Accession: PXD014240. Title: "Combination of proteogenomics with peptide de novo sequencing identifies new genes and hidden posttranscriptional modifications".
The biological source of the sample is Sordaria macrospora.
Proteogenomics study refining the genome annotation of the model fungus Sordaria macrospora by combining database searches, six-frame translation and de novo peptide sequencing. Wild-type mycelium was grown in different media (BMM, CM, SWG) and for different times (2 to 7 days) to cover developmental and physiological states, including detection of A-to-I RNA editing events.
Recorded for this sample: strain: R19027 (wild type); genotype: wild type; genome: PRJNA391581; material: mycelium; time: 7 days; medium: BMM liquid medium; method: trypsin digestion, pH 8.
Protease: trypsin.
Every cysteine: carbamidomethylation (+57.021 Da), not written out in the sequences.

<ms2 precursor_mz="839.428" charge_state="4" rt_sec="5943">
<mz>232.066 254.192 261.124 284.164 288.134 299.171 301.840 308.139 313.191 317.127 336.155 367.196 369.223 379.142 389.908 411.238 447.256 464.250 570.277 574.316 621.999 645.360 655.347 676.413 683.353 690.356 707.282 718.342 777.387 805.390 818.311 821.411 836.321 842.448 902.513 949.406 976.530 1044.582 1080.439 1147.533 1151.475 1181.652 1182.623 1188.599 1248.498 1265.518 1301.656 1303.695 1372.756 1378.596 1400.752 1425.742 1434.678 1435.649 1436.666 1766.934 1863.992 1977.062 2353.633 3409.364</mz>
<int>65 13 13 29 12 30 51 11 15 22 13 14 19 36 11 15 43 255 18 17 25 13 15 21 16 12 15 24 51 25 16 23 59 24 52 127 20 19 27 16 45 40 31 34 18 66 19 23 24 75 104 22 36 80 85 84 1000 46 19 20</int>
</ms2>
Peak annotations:
y3: 367.196
y4: 464.250
y6: 676.413
y9: 1044.582
y10: 1181.652
y12: 1425.742
y15: 1766.934
y16: 1863.992
y16(3+): 621.999
y17: 1977.062
b3: 379.142
b6: 707.282
b7: 836.321
b8: 949.406
b9: 1080.439
b10: 1151.475
b11: 1265.518
b12: 1378.596
b7-H2O: 818.311
b11-NH3: 1248.498
b20-NH3(2+): 1147.533
internal PY: 261.124
internal ANL: 299.171
internal MAN: 317.127
internal PPMLM: 570.277
Plausible peptides:
1. ACFAEQELMANLIPPMLMIHRPDLVPYGK, probability 99%
Elemental formula: C151H240N38O40S4
Calculated mass: 3353.6797 Da
Bond coverage: 16 of 28
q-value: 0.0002
Organism: Sordaria macrospora
Precursor neutral mass: 3353.683 Da